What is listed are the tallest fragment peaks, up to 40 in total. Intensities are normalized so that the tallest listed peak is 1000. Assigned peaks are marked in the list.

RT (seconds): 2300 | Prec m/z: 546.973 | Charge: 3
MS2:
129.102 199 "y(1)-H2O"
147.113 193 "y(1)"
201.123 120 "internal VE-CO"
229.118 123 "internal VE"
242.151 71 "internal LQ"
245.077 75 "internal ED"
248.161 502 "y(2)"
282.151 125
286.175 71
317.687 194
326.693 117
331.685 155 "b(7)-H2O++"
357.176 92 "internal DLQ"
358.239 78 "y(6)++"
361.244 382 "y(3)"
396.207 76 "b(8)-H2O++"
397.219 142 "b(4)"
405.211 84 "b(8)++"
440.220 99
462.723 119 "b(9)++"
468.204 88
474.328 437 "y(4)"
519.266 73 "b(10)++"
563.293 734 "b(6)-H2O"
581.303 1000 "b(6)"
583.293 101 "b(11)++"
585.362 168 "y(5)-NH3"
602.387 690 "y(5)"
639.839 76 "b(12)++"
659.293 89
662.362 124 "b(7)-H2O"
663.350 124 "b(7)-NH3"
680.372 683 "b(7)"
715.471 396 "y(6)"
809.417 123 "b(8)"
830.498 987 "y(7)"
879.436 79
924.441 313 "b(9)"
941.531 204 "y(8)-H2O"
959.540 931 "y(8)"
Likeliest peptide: KNGPPSVEDLQILTK (near certain, 99%)
Modified residues: none
Formula: C72H123N19O24
Cleavages seen: 10 of 14
Stretches of unproven order: K1-P4, P5-S6

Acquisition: Recorded for this sample: run type: standard. Precursors were fragmented using HCD. Sample: chemically synthesised peptides.